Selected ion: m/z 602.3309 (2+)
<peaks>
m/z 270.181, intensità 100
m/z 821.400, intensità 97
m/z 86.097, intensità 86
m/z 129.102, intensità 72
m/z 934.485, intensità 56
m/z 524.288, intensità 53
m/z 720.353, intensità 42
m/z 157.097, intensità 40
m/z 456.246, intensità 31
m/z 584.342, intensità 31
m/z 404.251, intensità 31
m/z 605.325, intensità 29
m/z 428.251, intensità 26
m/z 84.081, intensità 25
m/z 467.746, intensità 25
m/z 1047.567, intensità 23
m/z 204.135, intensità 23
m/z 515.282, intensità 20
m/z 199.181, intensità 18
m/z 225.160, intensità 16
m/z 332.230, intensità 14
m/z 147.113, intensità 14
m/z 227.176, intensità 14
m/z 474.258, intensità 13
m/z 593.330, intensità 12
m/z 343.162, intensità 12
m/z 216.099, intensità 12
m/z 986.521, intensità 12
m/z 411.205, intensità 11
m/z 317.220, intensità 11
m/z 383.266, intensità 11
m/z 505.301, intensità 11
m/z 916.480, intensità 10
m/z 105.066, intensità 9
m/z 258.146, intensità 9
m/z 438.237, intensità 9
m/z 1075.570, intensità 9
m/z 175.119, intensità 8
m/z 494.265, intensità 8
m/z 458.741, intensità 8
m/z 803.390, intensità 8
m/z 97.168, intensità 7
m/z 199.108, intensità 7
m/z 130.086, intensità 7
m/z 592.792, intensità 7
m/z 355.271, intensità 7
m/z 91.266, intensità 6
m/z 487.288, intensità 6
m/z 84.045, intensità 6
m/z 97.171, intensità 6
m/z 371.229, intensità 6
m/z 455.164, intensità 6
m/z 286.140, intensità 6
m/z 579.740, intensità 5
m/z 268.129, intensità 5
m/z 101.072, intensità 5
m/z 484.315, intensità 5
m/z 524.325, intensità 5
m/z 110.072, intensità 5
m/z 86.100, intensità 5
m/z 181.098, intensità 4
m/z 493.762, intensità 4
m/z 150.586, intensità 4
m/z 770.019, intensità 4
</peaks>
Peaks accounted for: y1 +K at 147.113; y2 +G at 204.135; y3 +K at 332.230; y6 +GSE at 605.325; y7 +D at 720.353; y8 +T at 821.400; y8^2 at 411.205; y9 +L at 934.485; y9^2 at 467.746; y10 +L at 1047.567; y10^2 at 524.288; b2 +GV at 157.097; b3 +L at 270.181; b4 +L at 383.266; b5 +T at 484.315; y1-NH3 at 130.086; y8-H2O at 803.390; y9-H2O at 916.480; y9-H2O^2 at 458.741; y10-H2O^2 at 515.282; a2 at 129.102; a4 at 355.271; precursor-H2O^2 at 593.330; internal LL-CO at 199.181; internal LL at 227.176; internal EK at 258.146; imm. E-H2O at 84.045; imm. K-NH3 at 84.081; imm. L/I at 86.097
Interpretation: GVLLTDGSEKGK
Chance of being right: 99%
Close rivals: nothing close
Modifications: none
Chemical formula: C51H90N14O19
Mass error: -2.8 ppm
Matched intensity: 71%
From protein: ATP-dependent helicase brm (brm, P25439)
Protein's organism: Drosophila melanogaster
Stretches of unproven order: G1-V2, G7-E9

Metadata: Sample origin: Drosophila melanogaster. Sample details: strain: S2R+; material: cells; genotype: control knockdown (lacZ dsRNA). Enzyme used for proteolysis: trypsin. Spectra were recorded on Q Exactive Plus using HCD fragmentation.